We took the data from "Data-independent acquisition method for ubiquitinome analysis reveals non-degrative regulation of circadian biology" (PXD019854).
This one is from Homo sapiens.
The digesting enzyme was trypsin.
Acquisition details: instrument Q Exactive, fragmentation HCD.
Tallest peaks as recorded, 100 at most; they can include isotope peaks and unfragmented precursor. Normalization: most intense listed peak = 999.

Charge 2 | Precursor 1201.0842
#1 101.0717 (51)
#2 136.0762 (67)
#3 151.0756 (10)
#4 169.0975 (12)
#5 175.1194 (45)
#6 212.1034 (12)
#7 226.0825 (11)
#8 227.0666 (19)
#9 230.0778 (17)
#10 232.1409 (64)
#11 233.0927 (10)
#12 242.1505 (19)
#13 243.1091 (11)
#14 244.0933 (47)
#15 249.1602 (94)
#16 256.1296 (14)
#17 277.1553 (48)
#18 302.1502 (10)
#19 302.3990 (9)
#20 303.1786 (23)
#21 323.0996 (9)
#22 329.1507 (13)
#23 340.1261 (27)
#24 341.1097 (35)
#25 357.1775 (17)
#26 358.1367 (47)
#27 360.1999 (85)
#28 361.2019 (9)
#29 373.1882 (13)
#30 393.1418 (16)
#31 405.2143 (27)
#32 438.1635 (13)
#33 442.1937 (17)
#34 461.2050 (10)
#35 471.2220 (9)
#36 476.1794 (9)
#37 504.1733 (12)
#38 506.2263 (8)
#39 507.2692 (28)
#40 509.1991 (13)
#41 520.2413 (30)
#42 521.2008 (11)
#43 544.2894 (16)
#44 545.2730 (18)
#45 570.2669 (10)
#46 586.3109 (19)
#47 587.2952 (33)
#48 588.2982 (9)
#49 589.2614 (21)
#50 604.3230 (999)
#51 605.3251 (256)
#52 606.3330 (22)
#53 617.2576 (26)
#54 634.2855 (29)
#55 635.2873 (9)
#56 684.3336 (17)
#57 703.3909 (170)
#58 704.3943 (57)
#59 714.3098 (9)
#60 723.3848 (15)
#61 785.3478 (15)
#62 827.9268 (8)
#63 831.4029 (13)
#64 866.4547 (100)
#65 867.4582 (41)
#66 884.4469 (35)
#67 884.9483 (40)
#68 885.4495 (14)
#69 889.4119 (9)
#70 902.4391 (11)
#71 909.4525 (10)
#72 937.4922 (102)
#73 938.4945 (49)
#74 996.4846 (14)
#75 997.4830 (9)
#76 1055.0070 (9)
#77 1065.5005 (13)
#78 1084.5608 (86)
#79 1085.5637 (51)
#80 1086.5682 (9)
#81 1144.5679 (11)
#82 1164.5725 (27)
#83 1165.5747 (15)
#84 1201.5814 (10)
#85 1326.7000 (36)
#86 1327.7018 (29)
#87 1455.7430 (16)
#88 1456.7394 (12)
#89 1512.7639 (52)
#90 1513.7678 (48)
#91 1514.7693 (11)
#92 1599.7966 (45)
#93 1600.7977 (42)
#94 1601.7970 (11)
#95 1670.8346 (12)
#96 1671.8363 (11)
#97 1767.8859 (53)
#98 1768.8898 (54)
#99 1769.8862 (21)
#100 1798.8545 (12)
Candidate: YLQDNPASGEK[GG]FAYVPFGAGR, probability 99%
Monoisotopic mass: 2400.1499 Da
Explained intensity: 87%
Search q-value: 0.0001
Protein's organism: Homo sapiens
Measured neutral mass: 2400.154 Da
Residues whose order the peaks leave open: Y1-L2
Fragment ions: y6 at 604.32; y6 13C at 605.33; y7 at 703.39; y9 at 937.49; y8 at 866.45; a2 at 249.16; y10 at 1084.56; y4 at 360.20; Imm-Y at 136.08; y2 at 232.14; y7 13C at 704.39; y16 13C at 1768.89; y16 at 1767.89; y13 at 1512.76; Imm-Q at 101.07; y10 13C at 1085.56; y9 13C at 938.49; y13 13C at 1513.77; b2 at 277.16; internal QD at 244.09; internal QDN at 358.14; y14 at 1599.80; y1 at 175.12; y14 13C at 1600.80; y8 13C at 867.46; y16^2 13C at 884.95; y11 at 1326.70; y16^2 at 884.45; y6-NH3 at 587.30; b4 at 520.24; b5 at 634.29; y11 13C at 1327.70; y5 at 507.27; b3 at 405.21; b5-NH3 at 617.26; y3 at 303.18; y6 13C2 at 606.33; y16 13C2 at 1769.89; internal LQ at 242.15; internal PASGEK[GG] at 684.33; internal DN at 230.08; internal PASGE at 442.19; internal LQD at 357.18; y12 at 1455.74; b7-NH3 at 785.35; internal PAS at 256.13; y16^2 13C2 at 885.45; internal PFGA at 373.19; internal NP at 212.10; internal PA at 169.10; y15 at 1670.83; y12 13C at 1456.74; y13 13C2 at 1514.77; y15 13C at 1671.84; y14 13C2 at 1601.80; internal PFG at 302.15; y4 13C at 361.20; y10 13C2 at 1086.57; b6-NH3 at 714.31; y6-NH3 13C at 588.30; b5 13C at 635.29; internal LQDN at 471.22; b8 at 889.41